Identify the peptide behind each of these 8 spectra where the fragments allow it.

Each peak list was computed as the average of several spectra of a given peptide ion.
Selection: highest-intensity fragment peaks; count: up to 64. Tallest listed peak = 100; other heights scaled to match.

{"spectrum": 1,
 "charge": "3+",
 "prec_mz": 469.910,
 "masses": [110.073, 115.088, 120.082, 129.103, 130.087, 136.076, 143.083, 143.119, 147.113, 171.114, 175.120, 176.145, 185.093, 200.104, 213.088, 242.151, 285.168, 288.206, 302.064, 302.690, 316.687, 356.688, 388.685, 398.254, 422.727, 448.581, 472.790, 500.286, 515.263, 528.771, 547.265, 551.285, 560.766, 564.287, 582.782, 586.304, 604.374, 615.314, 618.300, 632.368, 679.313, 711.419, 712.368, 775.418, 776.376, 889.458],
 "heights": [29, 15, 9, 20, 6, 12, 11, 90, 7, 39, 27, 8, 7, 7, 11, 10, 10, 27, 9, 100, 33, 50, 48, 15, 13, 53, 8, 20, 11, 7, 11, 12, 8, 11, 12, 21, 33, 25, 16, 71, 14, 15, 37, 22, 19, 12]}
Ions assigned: 175.120: y(1) +R, 288.206: y(2) +I, 564.287: y(4) +M[+15.9949]E, 679.313: y(5) +D, 776.376: y(6) +P, 388.685: y(6)++, 285.168: b(3) +AGR, 398.254: b(4) +L, 632.368: b(6) +PH, 316.687: b(6)++, 422.727: b(8)++ +PD, 560.766: b(10)++ +M[+15.9949]E, 500.286: y(4)-CH4SO, 547.265: y(4)-NH3, 615.314: y(5)-CH4SO, 712.368: y(6)-CH4SO, 356.688: y(6)-CH4SO++, 711.419: b(7)-H2O, 604.374: a(6), 448.581: parent-CH4SO+++, 185.093: int(PD-CO), 213.088: int(PD), 110.073: Imm-H
Candidate: AGRLPHPDM[+15.9949]EIR - near certain, 99%
Formula: C59H98N20O18S
Stretches of unproven order: A1-R3, P5-H6, M9-E10

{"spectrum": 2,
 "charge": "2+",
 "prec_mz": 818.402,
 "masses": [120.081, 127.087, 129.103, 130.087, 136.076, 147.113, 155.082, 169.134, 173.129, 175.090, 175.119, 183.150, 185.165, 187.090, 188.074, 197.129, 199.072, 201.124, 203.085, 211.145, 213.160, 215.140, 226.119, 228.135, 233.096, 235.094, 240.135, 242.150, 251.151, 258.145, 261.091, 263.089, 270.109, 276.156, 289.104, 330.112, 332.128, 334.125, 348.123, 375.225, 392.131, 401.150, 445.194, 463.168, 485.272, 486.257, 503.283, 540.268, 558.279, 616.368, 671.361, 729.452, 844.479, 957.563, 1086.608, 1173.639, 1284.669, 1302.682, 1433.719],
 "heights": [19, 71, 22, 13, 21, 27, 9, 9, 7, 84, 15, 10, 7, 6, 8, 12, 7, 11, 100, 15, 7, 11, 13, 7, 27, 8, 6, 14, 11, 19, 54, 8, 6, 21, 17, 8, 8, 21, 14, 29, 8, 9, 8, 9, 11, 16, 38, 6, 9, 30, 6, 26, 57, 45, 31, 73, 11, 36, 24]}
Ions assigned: 147.113: y(1) +K, 276.156: y(2) +E, 375.225: y(3) +V, 503.283: y(4) +Q, 616.368: y(5) +L, 729.452: y(6) +L, 844.479: y(7) +D, 957.563: y(8) +I, 1086.608: y(9) +E, 1173.639: y(10) +S, 1302.682: y(11) +E, 1433.719: y(12) +M, 203.085: b(2) +AM, 334.125: b(3) +M, 463.168: b(4) +E, 129.103: y(1)-H2O, 130.087: y(1)-NH3, 258.145: y(2)-H2O, 485.272: y(4)-H2O, 486.257: y(4)-NH3, 1284.669: y(11)-H2O, 175.090: a(2), 228.135: int(QV), 233.096: int(ME-CO), 235.094: int(MM-CO), 242.150: int(LQ), 261.091: int(ME), 263.089: int(MM), 330.112: int(MES-H2O), 348.123: int(MES), 392.131: int(MME), 445.194: int(SEID)
Candidate: AMMESEIDLLQVEK - near certain, 99%
Formula: C69H118N16O25S2
Stretches of unproven order: A1-M2

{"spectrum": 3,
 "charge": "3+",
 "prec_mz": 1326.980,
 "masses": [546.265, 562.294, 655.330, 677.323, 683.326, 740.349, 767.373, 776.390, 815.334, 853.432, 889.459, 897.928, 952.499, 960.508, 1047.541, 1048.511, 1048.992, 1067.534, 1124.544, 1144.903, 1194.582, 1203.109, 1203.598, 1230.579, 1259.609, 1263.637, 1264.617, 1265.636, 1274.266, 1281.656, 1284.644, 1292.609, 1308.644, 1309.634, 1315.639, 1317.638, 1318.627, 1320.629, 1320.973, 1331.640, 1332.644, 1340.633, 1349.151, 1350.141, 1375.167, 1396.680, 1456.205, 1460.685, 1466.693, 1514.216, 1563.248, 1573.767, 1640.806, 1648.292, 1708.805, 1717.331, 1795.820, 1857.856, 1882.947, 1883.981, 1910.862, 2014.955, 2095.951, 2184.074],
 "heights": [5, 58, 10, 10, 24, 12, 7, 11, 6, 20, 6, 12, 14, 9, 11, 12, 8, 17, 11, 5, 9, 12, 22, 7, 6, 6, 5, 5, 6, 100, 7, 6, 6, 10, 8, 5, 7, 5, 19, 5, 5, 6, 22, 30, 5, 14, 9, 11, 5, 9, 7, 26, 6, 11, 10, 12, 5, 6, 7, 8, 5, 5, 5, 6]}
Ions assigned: 562.294: y(5), 677.323: y(6) +D, 776.390: y(7) +V, 889.459: y(8) +I, 960.508: y(9) +A, 1047.541: y(10) +S, 1281.656: y(12) +PH, 1396.680: y(13) +D, 767.373: y(14)++ +H, 1795.820: y(16) +FN[+0.9840], 1910.862: y(17) +D, 1048.992: y(19)++ +SV, 1203.598: y(22)++ +PLV, 1375.167: y(25)++ +TEL, 1514.216: y(27)++ +DY, 1717.331: y(31)++, 546.265: b(6), 683.326: b(7) +H, 740.349: b(8) +G, 853.432: b(9) +I, 952.499: b(10) +V, 1067.534: b(11) +D, 1230.579: b(12) +Y, 1331.640: b(13) +T, 1460.685: b(14) +E, 1573.767: b(15) +L, 1882.947: b(18) +PLV, 2184.074: b(21) +SVD, 1466.693: b(27)++, 1263.637: y(12)-H2O, 1264.617: y(12)-NH3, 1194.582: y(22)-H2O++, 1315.639: y(24)-H2O++, 1708.805: y(31)-NH3++, 1340.633: b(25)-H2O++, 655.330: a(7), 1320.973: parent-H2O+++, 1265.636: y(12)-NH3 iso1, 1332.644: b(13) iso1, 1883.981: b(18) iso1
Candidate: AAQGAFHGIVDYTELPLVSVDFN[+0.9840]HDPHSAIVDGTQTR - near certain, 99%
Formula: C176H264N48O58
Stretches of unproven order: A1-F6, P16-V18, S19-V20, F22-N23, P26-H27, G33-R37

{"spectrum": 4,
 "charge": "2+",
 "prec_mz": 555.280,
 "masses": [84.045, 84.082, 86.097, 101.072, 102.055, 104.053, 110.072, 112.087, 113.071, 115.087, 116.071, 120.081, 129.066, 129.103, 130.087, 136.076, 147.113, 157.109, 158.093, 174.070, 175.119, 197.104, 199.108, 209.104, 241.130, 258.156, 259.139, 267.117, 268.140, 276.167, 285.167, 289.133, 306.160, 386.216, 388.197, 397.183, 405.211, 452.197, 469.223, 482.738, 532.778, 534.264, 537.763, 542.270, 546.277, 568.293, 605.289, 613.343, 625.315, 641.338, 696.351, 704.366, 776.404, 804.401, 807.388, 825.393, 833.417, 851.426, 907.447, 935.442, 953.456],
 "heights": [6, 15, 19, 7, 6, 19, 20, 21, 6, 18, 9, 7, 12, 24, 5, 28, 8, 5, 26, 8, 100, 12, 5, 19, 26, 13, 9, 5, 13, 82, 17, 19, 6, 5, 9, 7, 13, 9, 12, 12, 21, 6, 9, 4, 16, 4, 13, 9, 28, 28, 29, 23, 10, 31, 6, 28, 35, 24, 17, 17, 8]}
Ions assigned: 175.119: y(1) +R, 306.160: y(2) +M, 469.223: y(3) +Y, 568.293: y(4) +V, 625.315: y(5) +G, 696.351: y(6) +A, 825.393: y(7) +E, 129.066: b(2) +AG, 285.167: b(3) +R, 542.270: b(6) +EAG, 641.338: b(7) +V, 804.401: b(8) +Y, 935.442: b(9) +M, 157.109: y(1)-H2O, 158.093: y(1)-NH3, 289.133: y(2)-NH3, 452.197: y(3)-NH3, 807.388: y(7)-H2O, 482.738: y(8)-NH3++, 268.140: b(3)-NH3, 397.183: b(4)-NH3, 101.072: a(2), 613.343: a(7), 776.404: a(8), 907.447: a(9), 546.277: parent-H2O++, 84.045: Imm-E-H2O, 102.055: Imm-E, 104.053: Imm-M, 112.087: Imm-R-NH3, 136.076: Imm-Y
Candidate: AGREAGVYMR - near certain, 99%
Formula: C46H76N16O14S
Stretches of unproven order: A1-G2

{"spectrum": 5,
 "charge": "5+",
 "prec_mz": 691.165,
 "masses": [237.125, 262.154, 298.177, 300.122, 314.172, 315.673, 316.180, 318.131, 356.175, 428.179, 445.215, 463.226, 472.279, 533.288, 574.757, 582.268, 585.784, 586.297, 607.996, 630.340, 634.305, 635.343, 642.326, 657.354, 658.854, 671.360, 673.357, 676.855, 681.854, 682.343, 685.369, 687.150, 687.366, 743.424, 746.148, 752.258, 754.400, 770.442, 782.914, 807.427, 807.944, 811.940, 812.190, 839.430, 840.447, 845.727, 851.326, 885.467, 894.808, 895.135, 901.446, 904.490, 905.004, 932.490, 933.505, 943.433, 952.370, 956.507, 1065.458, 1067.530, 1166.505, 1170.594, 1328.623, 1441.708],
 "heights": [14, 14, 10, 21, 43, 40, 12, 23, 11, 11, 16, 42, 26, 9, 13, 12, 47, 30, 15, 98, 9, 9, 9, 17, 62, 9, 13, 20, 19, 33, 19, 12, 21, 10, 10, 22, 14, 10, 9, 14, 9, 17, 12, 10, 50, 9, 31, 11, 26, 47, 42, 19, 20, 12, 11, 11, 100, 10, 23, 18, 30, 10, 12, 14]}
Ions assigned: 472.279: y(4), 657.354: y(6) +AN, 770.442: y(7) +L, 933.505: y(8) +Y, 956.507: y(27)+++, 356.175: b(3) +AHF, 682.343: b(6) +TKP, 840.447: b(24)+++, 894.808: b(25)+++ +Y, 932.490: b(26)+++ +L, 895.135: b(25)+++ iso1
Candidate: AHFTKPN[+0.9840]IVIKPNANSRPTGDTTGYLANPKEV - long shot, 35% / AHFTKPNIVIKPN[+0.9840]ANSRPTGDTTGYLANPKEV - long shot, 30% / AHFTKPNIVIKPNAN[+0.9840]SRPTGDTTGYLANPKEV - long shot, 25%

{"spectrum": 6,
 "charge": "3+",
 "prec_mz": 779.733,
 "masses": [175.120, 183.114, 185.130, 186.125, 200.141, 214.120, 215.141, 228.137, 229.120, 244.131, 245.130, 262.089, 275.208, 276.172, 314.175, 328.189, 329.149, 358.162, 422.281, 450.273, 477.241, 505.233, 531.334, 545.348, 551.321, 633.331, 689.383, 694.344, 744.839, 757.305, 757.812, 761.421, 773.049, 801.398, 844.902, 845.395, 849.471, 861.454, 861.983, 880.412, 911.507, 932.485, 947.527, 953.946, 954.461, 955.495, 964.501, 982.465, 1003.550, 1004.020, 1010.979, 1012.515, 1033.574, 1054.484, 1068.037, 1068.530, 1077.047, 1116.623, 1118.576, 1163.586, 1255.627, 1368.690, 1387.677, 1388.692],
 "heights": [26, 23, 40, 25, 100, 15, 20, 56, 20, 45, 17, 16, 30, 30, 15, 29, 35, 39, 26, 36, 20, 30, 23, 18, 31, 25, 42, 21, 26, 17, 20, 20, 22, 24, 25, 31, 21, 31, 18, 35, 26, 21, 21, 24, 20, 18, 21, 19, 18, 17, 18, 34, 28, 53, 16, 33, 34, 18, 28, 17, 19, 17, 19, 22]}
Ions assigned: 531.334: y(4), 964.501: y(8), 1255.627: y(11) +SGF, 1368.690: y(12) +L, 955.495: y(17)++, 1012.515: y(18)++ +N, 1077.047: y(19)++ +E, 185.130: b(2) +AL, 314.175: b(3) +E, 244.131: y(2)-H2O, 1003.550: y(18)-H2O++, 1004.020: y(18)-NH3++, 1068.037: y(19)-H2O++, 1068.530: y(19)-NH3++, 245.130: y(2)-H2O iso1
Candidate: ALENGEQVKLSGFGNFDLRDK - very likely, 90%
Formula: C102H161N29O34
Stretches of unproven order: A1-L2, G5-K9, S11-F13, G14-D17, L18-K21

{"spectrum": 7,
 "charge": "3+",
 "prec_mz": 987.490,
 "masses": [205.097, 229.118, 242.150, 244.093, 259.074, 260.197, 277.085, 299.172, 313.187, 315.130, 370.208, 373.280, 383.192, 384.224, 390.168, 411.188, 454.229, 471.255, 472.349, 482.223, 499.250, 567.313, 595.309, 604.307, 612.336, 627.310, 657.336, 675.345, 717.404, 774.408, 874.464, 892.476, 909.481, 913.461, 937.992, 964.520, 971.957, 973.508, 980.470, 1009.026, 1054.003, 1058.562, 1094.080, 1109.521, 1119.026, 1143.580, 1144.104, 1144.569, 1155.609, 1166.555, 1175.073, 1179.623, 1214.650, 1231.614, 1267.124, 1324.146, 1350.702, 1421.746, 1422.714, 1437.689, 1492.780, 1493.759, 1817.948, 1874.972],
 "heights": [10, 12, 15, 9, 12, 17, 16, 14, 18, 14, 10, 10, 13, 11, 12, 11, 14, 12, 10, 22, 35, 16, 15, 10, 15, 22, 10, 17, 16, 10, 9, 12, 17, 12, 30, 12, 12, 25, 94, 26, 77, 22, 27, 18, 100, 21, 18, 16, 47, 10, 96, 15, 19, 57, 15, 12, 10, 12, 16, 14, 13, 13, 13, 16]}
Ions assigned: 892.476: y(6), 1144.569: y(8) +HD, 1231.614: y(9) +S, 980.470: y(16)++, 1054.003: y(17)++ +F, 1175.073: y(19)++ +LE, 1267.124: y(21)++ +AL, 1324.146: y(22)++ +N, 499.250: b(5), 612.336: b(6) +L, 1155.609: b(11), 874.464: y(6)-H2O, 971.957: y(16)-NH3++, 1109.521: y(18)-H2O++, 1166.555: y(19)-NH3++, 411.188: b(4)-NH3, 482.223: b(5)-NH3, 595.309: b(6)-NH3, 471.255: a(5), 229.118: int(LD), 244.093: int(EN), 299.172: int(NAL), 315.130: int(ENA)
Candidate: ALENALLEFPGC[+57.0215]AMVISHDRWFLDR - very likely, 90%
Formula: C133H202N36O37S2
Stretches of unproven order: A1-E3, L7-E8, P10-G11, C12-I16, H18-D19, R20-R25

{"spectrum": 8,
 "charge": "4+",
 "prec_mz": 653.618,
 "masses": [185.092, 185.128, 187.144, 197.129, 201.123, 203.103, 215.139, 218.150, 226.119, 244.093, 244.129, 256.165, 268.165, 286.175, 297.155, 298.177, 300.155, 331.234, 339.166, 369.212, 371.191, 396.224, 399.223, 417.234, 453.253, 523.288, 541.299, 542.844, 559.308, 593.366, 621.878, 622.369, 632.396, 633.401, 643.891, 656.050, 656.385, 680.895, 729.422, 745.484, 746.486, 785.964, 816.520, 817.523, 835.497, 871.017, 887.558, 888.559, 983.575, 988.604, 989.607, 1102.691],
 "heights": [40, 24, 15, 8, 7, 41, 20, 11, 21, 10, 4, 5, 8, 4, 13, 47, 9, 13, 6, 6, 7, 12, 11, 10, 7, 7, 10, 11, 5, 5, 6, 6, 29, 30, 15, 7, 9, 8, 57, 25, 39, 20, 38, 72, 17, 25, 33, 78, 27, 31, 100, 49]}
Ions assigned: 680.895: y(11)++, 729.422: y(12)++ +P, 785.964: y(13)++ +I, 835.497: y(14)++ +V, 871.017: y(15)++ +A, 983.575: y(17)++ +PQ, 656.050: y(17)+++, 185.128: b(2) +AL, 256.165: b(3) +A, 371.191: b(4) +D, 656.385: y(17)+++ iso1
Candidate: ALADAGFPQAVIPPHERPFIPVLR - very likely, 90%
Formula: C123H191N33O30
Stretches of unproven order: A1-L2, A5-F7, P8-Q9, P14-R24

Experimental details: Organism: Escherichia coli. Peptides were fragmented with HCD.